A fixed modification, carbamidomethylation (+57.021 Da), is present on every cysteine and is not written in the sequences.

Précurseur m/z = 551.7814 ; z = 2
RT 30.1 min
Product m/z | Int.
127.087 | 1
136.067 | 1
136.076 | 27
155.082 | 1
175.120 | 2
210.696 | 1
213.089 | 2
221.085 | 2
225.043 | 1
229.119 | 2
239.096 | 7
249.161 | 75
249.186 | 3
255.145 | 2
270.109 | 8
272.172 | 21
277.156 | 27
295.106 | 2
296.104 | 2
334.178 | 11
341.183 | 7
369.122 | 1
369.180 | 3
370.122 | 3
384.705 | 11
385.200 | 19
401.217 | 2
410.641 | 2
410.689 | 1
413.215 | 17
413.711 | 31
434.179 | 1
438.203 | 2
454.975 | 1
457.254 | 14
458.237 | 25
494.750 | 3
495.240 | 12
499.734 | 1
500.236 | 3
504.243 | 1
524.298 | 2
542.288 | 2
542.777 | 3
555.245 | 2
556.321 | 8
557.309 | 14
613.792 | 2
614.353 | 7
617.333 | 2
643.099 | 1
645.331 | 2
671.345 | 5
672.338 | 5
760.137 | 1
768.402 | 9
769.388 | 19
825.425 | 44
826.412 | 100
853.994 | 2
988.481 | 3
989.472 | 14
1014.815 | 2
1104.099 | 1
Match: LYGPDVGQ[Deamidated]PR
Chance of being right: 99%
Modifications: deamidation on Q8 | Theoretical neutral mass: 1101.5455 Da | Error: +2.5 ppm | Intensity explained: 73% | Bond coverage: 9 of 9 | Species: Homo sapiens
Annotated peaks: 127.087 = internal GP-CO; 136.076 = Y immonium; 155.082 = internal GP; 175.120 = y1; 213.089 = internal PD; 249.161 = a2; 255.145 = y2-NH3; 270.109 = internal GPD; 272.172 = y2; 277.156 = b2; 334.178 = b3; 369.180 = internal GPDV; 385.200 = y7²⁺; 401.217 = y3; 413.215 = b4-H2O; 413.711 = y8²⁺; 458.237 = y4; 495.240 = y9²⁺; 542.777 = prec-H2O²⁺; 557.309 = y5; 617.333 = a6; 645.331 = b6; 672.338 = y6; 769.388 = y7; 826.412 = y8; 989.472 = y9

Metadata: Sample organism: Homo sapiens. Enzyme: trypsin. The method of fragmentation was HCD.